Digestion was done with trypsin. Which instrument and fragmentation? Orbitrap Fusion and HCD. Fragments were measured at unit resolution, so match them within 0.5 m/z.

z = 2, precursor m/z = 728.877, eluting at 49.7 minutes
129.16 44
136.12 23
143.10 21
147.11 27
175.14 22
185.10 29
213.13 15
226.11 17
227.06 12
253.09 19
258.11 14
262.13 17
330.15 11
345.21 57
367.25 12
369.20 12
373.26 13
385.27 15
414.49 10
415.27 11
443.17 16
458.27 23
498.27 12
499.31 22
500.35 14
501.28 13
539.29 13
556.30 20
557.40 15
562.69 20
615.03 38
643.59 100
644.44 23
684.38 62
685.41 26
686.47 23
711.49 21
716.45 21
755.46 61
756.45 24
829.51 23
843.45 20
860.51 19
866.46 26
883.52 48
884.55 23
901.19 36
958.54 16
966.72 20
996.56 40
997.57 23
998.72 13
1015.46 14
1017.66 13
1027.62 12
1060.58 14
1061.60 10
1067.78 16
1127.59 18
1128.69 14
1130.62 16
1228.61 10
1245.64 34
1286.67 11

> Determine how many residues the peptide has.
15 amino acid residues.

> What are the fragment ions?
129.16 is y1-H2O | 147.11 is y1 | 330.15 is b5 | 345.21 is y3 | 443.17 is b6-H2O | 458.27 is y4 | 556.30 is b7-H2O | 684.38 is y6 | 685.41 is y6 isotope | 755.46 is y7 | 756.45 is y7 isotope | 866.46 is y8-NH3 | 883.52 is y8 | 884.55 is y8 isotope | 996.56 is y9 | 997.57 is y9 isotope | 1127.59 is y10 | 1128.69 is y10 isotope

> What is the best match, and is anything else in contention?
GGAGSMLQAPELPTK
Probability: 0.99